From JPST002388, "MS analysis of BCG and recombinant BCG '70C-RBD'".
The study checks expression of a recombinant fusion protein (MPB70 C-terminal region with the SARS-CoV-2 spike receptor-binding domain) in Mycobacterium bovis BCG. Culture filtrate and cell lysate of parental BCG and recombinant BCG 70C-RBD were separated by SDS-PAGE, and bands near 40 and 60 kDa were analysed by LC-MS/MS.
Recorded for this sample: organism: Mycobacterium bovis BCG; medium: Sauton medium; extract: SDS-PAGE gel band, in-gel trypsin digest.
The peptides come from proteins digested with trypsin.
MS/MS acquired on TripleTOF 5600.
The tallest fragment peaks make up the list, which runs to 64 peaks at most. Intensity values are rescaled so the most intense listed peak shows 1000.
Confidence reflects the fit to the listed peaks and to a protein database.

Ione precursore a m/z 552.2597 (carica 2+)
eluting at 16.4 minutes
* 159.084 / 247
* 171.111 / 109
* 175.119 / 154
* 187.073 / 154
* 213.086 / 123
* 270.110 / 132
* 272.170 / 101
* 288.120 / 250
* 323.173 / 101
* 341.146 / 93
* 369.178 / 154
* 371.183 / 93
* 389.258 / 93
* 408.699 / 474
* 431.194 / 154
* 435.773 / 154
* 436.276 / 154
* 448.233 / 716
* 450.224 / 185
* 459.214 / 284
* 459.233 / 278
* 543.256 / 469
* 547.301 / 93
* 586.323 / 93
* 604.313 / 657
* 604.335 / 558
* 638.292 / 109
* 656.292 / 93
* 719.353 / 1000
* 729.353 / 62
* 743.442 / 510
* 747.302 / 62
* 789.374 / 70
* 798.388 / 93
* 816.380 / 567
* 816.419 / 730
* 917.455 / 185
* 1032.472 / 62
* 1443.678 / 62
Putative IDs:
#1 ADTPDGVWSR, probability 99%
Chemical formula: C47H70N14O17; Error: +0.5 ppm; Matched intensity: 54%; Bonds covered: 8 of 9; Neutral mass: 1102.505 Da; Stretches of unproven order: W8-S9
Fragment assignments:
y1 175.12
b2 187.07
internal PD 213.09
b3-H2O 270.11
b3 288.12
internal PDGV 369.18
y7++ 408.70
y3 448.23
y8-H2O++ 450.22
y8++ 459.23
p-H2O++ 543.26
y4 547.30
y5 604.31
b7 656.29
y6 719.35
y7-H2O 798.39
y8 917.46
y9 1032.47